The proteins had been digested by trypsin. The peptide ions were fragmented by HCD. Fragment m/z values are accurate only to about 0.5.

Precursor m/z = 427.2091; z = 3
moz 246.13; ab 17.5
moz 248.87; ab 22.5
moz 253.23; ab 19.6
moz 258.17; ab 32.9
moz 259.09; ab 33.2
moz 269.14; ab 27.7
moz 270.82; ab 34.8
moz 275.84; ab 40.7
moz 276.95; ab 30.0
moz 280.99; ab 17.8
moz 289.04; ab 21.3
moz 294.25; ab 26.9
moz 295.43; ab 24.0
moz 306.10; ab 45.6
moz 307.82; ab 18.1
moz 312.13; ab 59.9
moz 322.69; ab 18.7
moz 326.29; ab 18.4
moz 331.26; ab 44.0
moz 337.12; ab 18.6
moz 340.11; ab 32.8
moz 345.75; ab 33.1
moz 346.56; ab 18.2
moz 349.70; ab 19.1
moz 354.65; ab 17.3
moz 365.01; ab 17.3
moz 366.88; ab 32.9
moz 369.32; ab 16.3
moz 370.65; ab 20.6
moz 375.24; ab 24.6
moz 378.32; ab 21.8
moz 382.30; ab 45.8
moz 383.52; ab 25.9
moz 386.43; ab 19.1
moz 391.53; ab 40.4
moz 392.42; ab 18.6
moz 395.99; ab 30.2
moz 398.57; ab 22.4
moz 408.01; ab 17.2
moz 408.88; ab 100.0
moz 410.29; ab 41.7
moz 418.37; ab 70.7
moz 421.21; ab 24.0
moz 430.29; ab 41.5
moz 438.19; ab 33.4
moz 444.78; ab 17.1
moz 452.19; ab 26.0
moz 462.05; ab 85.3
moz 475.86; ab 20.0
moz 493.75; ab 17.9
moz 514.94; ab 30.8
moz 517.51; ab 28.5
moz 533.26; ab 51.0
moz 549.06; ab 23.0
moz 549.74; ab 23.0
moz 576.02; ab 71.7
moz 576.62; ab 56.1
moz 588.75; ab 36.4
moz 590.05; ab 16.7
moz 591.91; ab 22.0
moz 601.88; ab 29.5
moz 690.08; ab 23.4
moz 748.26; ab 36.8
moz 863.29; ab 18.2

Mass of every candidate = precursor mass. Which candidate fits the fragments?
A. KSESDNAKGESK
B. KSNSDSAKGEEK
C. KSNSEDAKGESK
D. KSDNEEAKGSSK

(B)
How many b and y ions does each candidate match? 4 for A, 12 for B, 6 for C and 8 for D.

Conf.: 99%
Peak assignments: 275.84 y2, 462.05 y4, 590.05 y5, 331.26 y6(2+), 748.26 y7, 863.29 y8, 475.86 y9(2+), 576.02 y11(2+), 690.08 b7, 345.75 b7(2+), 438.19 b9(2+), 421.21 parent-18(3+)